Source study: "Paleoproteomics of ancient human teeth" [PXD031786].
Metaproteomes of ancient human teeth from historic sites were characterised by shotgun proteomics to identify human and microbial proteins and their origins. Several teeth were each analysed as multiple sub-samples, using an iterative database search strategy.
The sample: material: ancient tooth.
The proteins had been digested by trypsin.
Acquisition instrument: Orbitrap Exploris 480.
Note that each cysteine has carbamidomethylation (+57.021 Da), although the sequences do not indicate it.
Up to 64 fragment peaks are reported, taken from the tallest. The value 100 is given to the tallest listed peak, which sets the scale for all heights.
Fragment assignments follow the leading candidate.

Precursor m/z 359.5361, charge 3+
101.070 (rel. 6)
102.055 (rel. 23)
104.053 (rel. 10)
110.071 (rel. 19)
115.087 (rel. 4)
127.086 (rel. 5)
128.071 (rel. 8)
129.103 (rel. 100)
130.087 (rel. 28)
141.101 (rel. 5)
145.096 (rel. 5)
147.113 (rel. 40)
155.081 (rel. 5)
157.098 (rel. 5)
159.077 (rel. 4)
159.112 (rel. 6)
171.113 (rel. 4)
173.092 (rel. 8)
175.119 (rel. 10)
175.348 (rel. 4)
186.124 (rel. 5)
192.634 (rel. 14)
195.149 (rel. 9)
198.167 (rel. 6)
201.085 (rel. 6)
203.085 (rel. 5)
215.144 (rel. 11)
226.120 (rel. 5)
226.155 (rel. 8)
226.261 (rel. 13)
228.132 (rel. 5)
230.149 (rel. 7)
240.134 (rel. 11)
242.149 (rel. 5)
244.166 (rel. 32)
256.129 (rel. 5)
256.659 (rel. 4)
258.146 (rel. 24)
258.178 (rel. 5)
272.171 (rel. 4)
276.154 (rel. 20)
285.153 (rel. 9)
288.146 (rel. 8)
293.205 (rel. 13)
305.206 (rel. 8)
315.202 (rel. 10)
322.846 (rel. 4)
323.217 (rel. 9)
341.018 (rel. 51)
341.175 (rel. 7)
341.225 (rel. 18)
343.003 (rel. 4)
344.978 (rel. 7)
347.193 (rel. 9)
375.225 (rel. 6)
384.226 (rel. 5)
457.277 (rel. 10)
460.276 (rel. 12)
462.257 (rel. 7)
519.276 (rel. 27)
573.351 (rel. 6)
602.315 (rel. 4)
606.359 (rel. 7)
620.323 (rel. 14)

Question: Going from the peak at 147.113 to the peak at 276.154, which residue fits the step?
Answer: Difference 129.041, in line with glutamate (E) (residue mass 129.043).

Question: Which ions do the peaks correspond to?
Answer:
147.113  y1+ +K
276.154  y2+ +E
375.225  y3+ +V
462.257  y4+ +S
519.276  y5+ +G
620.323  y6+ +T
230.149  b2+ +TK
457.277  b5+ +GAV
129.103  y1-H2O+
130.087  y1-NH3+
258.146  y2-H2O+
602.315  y6-H2O+
228.132  int GAV
102.055  imm E

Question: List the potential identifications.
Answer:
* TKGAVTGSVEK, probability 0.99

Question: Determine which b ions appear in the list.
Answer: b2 and b5.